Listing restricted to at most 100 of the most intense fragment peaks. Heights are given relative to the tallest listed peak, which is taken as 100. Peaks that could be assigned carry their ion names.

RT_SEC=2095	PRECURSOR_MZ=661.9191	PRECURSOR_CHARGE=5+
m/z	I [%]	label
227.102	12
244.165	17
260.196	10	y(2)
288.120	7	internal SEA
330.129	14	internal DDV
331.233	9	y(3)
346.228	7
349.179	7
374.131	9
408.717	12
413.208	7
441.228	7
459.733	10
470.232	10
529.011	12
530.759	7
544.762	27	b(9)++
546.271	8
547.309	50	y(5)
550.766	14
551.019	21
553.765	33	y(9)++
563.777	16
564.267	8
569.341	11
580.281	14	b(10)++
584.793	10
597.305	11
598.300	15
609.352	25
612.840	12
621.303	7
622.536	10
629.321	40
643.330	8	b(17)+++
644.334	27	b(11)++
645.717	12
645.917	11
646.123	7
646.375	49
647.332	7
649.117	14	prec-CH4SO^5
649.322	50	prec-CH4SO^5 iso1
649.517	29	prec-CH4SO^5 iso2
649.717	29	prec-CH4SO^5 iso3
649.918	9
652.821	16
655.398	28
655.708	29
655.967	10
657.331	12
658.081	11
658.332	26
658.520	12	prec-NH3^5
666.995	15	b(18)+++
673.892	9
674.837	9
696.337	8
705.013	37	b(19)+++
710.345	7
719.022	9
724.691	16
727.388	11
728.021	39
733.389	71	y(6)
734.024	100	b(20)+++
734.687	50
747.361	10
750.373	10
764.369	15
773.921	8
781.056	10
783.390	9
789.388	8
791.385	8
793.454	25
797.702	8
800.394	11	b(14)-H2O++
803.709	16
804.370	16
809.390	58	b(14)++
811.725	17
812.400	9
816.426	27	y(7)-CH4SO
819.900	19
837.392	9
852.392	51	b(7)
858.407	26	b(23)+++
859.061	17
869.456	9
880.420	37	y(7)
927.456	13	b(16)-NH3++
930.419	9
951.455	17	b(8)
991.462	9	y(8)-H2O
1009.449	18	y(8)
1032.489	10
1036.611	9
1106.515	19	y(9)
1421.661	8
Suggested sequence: NHIRTDDVHAKDNTRPGANSPEM[Oxidation]WSEAIK [99%]
Modified residues: oxidation on M23; Chemical formula: C138H217N45O48S; Mass error: -1.6 ppm; Explained intensity: 47%; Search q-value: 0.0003; Measured neutral mass: 3304.559 Da; Residues whose order the peaks leave open: N1-D7, D12-T14, R15-G17, S25-E26, I28-K29

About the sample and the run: The specimen is from Mus musculus. Experimental condition: strain: NRAS-mutated mouse melanoma cells; material: cultured melanoma cells; medium: HAM F-12 with 10% fetal bovine serum; extract: anti-ARAF immunoprecipitation, on-bead tryptic digest. Proteolysis was carried out with trypsin. Spectra from Q Exactive HF-X, fragmentation method HCD.